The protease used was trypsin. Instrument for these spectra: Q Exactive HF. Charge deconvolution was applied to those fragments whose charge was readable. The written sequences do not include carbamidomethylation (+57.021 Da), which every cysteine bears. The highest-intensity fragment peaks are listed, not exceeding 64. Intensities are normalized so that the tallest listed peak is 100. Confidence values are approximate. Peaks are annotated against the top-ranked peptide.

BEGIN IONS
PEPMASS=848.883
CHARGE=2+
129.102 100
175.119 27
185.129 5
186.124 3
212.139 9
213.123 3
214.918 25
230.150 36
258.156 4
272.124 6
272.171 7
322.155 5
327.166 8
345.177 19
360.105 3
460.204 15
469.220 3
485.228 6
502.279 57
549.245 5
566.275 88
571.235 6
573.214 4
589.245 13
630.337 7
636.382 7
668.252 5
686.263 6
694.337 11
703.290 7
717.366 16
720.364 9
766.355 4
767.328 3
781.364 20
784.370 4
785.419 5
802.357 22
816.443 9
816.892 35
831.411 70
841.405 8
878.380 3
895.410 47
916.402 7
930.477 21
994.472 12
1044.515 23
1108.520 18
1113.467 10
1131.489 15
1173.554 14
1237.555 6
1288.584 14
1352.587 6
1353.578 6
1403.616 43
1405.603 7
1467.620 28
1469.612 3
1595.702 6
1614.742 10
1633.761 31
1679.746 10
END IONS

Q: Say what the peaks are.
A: [(175.119, "y1"), (322.155, "y2"), (469.220, "y3"), (566.275, "y4"), (694.337, "y5"), (781.364, "y6"), (895.410, "y7"), (994.472, "y8"), (1108.520, "y9"), (1237.555, "y10"), (1352.587, "y11"), (1467.620, "y12"), (1595.702, "y13"), (230.150, "b2"), (345.177, "b3"), (460.204, "b4"), (589.245, "b5"), (703.290, "b6"), (802.357, "b7"), (916.402, "b8"), (1131.489, "b10"), (258.156, "y2-CH4SO"), (502.279, "y4-CH4SO"), (549.245, "y4-NH3"), (630.337, "y5-CH4SO"), (717.366, "y6-CH4SO"), (831.411, "y7-CH4SO"), (878.380, "y7-NH3"), (930.477, "y8-CH4SO"), (1044.515, "y9-CH4SO"), (1288.584, "y11-CH4SO"), (1403.616, "y12-CH4SO"), (212.139, "b2-H2O"), (213.123, "b2-NH3"), (327.166, "b3-H2O"), (571.235, "b5-H2O"), (686.263, "b6-NH3"), (1113.467, "b10-H2O"), (360.105, "DDE internal")]

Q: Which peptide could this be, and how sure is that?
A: TKDDENVNSQPFM(+15.99)R (0.99)